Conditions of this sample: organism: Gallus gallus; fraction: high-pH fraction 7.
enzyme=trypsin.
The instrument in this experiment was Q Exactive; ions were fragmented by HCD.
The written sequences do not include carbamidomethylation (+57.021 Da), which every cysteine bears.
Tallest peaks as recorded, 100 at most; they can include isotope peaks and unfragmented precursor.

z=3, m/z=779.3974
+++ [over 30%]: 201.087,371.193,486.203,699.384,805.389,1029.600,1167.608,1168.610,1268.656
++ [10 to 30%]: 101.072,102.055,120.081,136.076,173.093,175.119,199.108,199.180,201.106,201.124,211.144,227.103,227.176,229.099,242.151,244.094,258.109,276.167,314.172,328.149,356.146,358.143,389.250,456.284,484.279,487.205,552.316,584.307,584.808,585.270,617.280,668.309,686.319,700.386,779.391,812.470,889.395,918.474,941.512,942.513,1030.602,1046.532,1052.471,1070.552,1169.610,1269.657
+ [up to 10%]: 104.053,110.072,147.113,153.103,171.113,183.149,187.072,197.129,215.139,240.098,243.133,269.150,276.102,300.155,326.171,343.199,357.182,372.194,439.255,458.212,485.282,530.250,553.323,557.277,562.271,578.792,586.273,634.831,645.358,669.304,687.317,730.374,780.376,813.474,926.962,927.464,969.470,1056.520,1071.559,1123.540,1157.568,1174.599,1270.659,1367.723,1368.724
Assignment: AELGIPMEQVTPEEIFYLTR (confident, 99%)
Calculated monoisotopic mass: 2335.1770 Da
Error: -2.8 ppm
Matched intensity: 65%
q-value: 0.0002
From protein: isopentenyl-diphosphate Delta-isomerase (IDI2, A0A8V0XM86)
Taxon: Gallus gallus
Measured neutral mass: 2335.170 Da
Order taken from the database: A1-E2, P6-Q9
Fragment matches: [(101.072, "imm Q"), (102.055, "imm E"), (104.053, "imm M"), (120.081, "imm F"), (136.076, "imm Y"), (173.093, "a(2)"), (175.119, "y(1)"), (201.087, "b(2)"), (276.167, "y(2)"), (300.155, "int. ELG"), (314.172, "b(3)"), (328.149, "int. TPE"), (343.199, "a(4)"), (356.146, "int. PEE"), (358.143, "int. PME"), (371.193, "b(4)"), (372.194, "b(4) isotope"), (389.250, "y(3)"), (456.284, "a(5)"), (484.279, "b(5)"), (485.282, "b(5) isotope"), (486.203, "int. PMEQ"), (487.205, "int. PMEQ isotope"), (552.316, "y(4)"), (553.323, "y(4) isotope"), (584.307, "y(9)++"), (584.808, "y(9)++ isotope"), (585.270, "int. PMEQV"), (586.273, "int. PMEQV isotope"), (634.831, "y(10)++"), (686.319, "int. PMEQVT"), (687.317, "int. PMEQVT isotope"), (699.384, "y(5)"), (700.386, "y(5) isotope"), (812.470, "y(6)"), (813.474, "y(6) isotope"), (926.962, "y(15)++"), (927.464, "y(15)++ isotope"), (941.512, "y(7)"), (942.513, "y(7) isotope"), (969.470, "b(9)"), (1070.552, "y(8)"), (1071.559, "y(8) isotope"), (1167.608, "y(9)"), (1168.610, "y(9) isotope"), (1169.610, "y(9) 2nd isotope"), (1268.656, "y(10)"), (1269.657, "y(10) isotope"), (1270.659, "y(10) 2nd isotope"), (1367.723, "y(11)"), (1368.724, "y(11) isotope")]